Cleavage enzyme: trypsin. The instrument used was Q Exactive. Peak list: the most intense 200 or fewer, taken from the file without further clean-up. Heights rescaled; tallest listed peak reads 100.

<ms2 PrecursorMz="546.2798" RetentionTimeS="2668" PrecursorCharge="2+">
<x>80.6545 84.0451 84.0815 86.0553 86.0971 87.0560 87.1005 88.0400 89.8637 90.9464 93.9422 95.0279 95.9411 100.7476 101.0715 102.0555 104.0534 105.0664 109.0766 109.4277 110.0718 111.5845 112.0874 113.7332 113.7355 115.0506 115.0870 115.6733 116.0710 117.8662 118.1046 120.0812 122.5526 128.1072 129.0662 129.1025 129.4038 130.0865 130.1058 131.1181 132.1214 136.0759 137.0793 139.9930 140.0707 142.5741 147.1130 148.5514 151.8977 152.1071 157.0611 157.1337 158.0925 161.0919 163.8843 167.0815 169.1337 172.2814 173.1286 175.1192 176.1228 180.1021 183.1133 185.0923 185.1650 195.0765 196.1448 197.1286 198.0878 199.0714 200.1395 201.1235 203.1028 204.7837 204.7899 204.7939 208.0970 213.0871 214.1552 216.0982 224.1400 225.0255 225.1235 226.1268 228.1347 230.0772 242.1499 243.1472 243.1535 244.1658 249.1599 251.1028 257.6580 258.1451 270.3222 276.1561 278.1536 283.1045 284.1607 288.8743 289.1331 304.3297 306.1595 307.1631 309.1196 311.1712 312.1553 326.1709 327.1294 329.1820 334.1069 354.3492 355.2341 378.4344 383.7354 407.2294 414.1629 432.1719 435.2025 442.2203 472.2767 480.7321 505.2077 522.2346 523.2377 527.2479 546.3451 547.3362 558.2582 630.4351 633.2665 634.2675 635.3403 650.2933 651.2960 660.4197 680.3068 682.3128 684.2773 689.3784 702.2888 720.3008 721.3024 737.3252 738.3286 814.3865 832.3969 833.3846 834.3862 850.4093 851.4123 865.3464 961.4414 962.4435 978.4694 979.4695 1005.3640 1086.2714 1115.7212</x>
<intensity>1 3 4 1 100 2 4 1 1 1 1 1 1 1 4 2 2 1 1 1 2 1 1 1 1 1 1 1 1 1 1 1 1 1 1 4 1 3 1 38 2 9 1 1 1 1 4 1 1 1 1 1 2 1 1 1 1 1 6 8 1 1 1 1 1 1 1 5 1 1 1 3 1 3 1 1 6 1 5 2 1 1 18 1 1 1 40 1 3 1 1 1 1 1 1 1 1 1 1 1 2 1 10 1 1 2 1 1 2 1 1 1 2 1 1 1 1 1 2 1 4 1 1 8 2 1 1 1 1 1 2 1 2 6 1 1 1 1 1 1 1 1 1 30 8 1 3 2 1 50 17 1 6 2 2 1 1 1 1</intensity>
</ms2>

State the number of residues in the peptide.
9 residues long.

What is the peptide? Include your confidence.
LQLSQSEMR - high

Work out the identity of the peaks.
175.1192 [y1], 306.1595 [y2], 435.2025 [y3], 522.2346 [y4], 650.2933 [y5], 737.3252 [y6], 850.4093 [y7], 978.4694 [y8], 242.1499 [b2], 355.2341 [b3], 158.0925 [y1-NH3], 289.1331 [y2-NH3], 505.2077 [y4-NH3], 633.2665 [y5-NH3], 720.3008 [y6-NH3], 832.3969 [y7-H2O], 833.3846 [y7-NH3], 961.4414 [y8-NH3], 480.7321 [y8-H2O++], 224.1400 [b2-H2O], 225.1235 [b2-NH3], 214.1552 [a2], 173.1286 [internal LS-CO], 183.1133 [internal LS-H2O], 198.0878 [internal SQ-H2O], 201.1235 [internal LS], 216.0982 [internal SQ], 311.1712 [internal QLS-H2O], 329.1820 [internal QLS], 432.1719 [internal SQSE], 84.0451 [E-H2O immonium], 86.0971 [L/I immonium], 101.0715 [Q immonium], 102.0555 [E immonium], 104.0534 [M immonium], 112.0874 [R-NH3 immonium], 87.1005 [L/I immonium isotope], 176.1228 [y1 isotope], 226.1268 [b2-NH3 isotope], 243.1535 [b2 isotope], 307.1631 [y2 isotope], 523.2377 [y4 isotope], 634.2675 [y5-NH3 isotope], 651.2960 [y5 isotope], 721.3024 [y6-NH3 isotope], 738.3286 [y6 isotope], 834.3862 [y7-NH3 isotope], 851.4123 [y7 isotope], 962.4435 [y8-NH3 isotope], 979.4695 [y8 isotope]

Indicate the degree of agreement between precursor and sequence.
theoretical_mz=546.2793; error=+0.9 ppm.